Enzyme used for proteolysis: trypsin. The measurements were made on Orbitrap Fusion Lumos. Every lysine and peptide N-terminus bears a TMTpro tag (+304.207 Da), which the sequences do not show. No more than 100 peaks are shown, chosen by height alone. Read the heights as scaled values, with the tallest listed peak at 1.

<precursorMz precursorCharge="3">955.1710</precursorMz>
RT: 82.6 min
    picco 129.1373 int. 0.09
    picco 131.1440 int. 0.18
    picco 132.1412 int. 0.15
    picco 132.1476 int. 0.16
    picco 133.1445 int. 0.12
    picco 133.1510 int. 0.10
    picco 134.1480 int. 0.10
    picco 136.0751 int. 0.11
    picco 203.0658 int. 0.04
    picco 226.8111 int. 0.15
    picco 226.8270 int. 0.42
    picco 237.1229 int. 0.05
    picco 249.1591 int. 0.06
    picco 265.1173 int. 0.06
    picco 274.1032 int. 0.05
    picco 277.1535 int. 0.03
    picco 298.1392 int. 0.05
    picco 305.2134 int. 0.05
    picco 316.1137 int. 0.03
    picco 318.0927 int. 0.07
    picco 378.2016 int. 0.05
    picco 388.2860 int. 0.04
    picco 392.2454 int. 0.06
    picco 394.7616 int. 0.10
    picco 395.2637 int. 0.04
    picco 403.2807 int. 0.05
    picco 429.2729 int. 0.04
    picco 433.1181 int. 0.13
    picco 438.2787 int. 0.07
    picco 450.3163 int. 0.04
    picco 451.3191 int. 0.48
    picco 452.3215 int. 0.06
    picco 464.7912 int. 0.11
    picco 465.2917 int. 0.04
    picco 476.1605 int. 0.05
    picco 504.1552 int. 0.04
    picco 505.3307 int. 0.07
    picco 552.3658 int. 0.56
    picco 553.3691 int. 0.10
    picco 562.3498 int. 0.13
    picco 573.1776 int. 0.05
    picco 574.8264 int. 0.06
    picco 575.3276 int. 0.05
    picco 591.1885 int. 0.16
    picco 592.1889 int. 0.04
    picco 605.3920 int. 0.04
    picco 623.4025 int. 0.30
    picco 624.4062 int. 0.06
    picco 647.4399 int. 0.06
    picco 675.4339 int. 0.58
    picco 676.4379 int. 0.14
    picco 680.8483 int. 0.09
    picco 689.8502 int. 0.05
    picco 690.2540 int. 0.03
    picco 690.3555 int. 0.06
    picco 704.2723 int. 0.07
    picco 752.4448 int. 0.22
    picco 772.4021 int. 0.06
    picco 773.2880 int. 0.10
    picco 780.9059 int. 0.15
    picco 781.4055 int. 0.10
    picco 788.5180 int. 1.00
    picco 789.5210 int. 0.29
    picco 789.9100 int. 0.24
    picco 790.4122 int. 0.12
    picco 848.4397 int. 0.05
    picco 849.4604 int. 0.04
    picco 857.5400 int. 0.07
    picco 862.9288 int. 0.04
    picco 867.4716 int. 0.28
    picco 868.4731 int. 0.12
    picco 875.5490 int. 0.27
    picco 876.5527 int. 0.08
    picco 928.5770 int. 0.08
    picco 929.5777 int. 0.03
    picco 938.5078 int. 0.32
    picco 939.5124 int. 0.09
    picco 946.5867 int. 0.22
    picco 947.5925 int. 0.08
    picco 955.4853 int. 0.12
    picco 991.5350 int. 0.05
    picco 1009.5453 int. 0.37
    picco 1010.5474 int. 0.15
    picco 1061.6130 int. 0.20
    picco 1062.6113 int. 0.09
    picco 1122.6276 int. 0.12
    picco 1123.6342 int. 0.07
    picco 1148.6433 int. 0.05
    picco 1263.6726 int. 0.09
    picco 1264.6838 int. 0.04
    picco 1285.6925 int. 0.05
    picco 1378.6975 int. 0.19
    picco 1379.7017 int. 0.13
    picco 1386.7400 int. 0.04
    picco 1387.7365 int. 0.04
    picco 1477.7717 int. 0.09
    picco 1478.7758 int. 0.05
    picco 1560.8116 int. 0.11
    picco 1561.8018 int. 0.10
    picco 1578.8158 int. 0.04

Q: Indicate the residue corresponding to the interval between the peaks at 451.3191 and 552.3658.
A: Gap 101.0467: threonine (T), residue mass 101.0477.

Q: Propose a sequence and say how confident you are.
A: SLGLISADSDDVTYIAADEATK
Certainty: 0.99

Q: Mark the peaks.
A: 129.1373 reporter ion, 131.1440 reporter ion, 132.1412 reporter ion, 132.1476 reporter ion, 133.1445 reporter ion, 133.1510 reporter ion, 134.1480 reporter ion, 136.0751 Y immonium, 203.0658 int(DS), 237.1229 int(TY-CO), 249.1591 int(YI-CO), 265.1173 int(TY), 274.1032 int(SAD), 277.1535 int(YI), 305.2134 cleaved tag, 316.1137 int(ADE), 318.0927 int(DSD), 378.2016 int(TYI), 392.2454 b1, 433.1181 int(DSDD), 451.3191 y1, 452.3215 y1 M+1, 505.3307 b2, 552.3658 y2, 553.3691 y2 M+1, 562.3498 b3, 605.3920 y3-H2O, 623.4025 y3, 624.4062 y3 M+1, 647.4399 a4, 675.4339 b4, 676.4379 b4 M+1, 752.4448 y4, 788.5180 b5, 789.5210 b5 M+1, 849.4604 y5-H2O, 857.5400 b6-H2O, 867.4716 y5, 868.4731 y5 M+1, 875.5490 b6, 876.5527 b6 M+1, 928.5770 b7-H2O, 929.5777 b7-H2O M+1, 938.5078 y6, 939.5124 y6 M+1, 946.5867 b7, 947.5925 b7 M+1, 991.5350 y7-H2O, 1009.5453 y7, 1010.5474 y7 M+1, 1061.6130 b8, 1062.6113 b8 M+1, 1122.6276 y8, 1123.6342 y8 M+1, 1148.6433 b9, 1263.6726 b10, 1264.6838 b10 M+1, 1285.6925 y9, 1378.6975 b11, 1379.7017 b11 M+1, 1386.7400 y10, 1387.7365 y10 M+1, 1477.7717 b12, 1478.7758 b12 M+1, 1560.8116 b13-H2O, 1561.8018 b13-H2O M+1, 1578.8158 b13